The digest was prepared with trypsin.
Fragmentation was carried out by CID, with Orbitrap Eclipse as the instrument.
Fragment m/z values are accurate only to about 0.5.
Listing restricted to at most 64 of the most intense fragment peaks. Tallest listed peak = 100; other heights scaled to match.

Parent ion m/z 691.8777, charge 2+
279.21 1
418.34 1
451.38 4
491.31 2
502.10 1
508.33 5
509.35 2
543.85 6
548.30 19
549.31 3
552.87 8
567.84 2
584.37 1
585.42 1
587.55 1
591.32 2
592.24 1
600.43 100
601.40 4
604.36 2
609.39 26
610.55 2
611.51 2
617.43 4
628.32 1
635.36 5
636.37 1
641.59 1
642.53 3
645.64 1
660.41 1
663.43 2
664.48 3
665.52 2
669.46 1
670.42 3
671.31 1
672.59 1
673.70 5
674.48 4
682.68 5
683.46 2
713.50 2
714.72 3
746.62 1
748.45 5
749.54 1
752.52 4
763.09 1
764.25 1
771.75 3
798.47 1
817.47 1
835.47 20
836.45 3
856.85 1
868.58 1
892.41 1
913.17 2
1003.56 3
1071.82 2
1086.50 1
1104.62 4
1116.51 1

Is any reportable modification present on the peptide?
Yes, modified as follows: a TMTpro tag on the N-terminus.

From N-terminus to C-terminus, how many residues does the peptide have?
The peptide is 11 residues long.

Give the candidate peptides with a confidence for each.
[+304.2071]-DGASLSPATLF
Chance of being right: 0.99

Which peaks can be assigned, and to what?
y4	451.38
b8	1003.56
b9	1104.62
b3 or y5	548.30
y8 or b6	835.47

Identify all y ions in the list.
y4.

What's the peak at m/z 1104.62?
That's b9 at m/z 1104.62, in other words the first 9 residues (DGASLSPAT), charge 1+.

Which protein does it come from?
1-phosphatidylinositol 4,5-bisphosphate phosphodiesterase delta-3 (PLCD3, Q8N3E9), residues 771 to 781.

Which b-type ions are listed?
b8 and b9.